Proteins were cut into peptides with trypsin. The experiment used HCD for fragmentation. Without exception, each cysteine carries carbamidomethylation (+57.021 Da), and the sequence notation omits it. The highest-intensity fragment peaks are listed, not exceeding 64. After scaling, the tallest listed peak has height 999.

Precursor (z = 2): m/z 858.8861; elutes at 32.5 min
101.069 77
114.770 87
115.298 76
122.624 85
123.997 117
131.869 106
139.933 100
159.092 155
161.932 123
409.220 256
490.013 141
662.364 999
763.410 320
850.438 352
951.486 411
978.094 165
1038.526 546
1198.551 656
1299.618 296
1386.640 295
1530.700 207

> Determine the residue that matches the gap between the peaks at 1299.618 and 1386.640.
The separation is 87.022, consistent with serine (S) at residue mass 87.032.

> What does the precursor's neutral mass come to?
Neutral mass = 2 × (m/z − 1.00728) = 1715.758 Da.

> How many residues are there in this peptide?
Its length is 16 residues.

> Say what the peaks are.
409.220 -> y3 +YAR, 662.364 -> y6 +PGV, 763.410 -> y7 +T, 850.438 -> y8 +S, 951.486 -> y9 +T, 1038.526 -> y10 +S, 1198.551 -> y11 +C, 1299.618 -> y12 +T, 1386.640 -> y13 +S, 1530.700 -> y15 +GS, 159.092 -> immonium W

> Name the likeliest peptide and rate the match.
WGSSTCSTSTPGVYAR
How sure: 99%
Other contenders: -

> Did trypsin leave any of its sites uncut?
Count: 0.

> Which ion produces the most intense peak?
m/z 662.364 corresponds to y6, i.e. the last 6 residues (PGVYAR), charge 1+.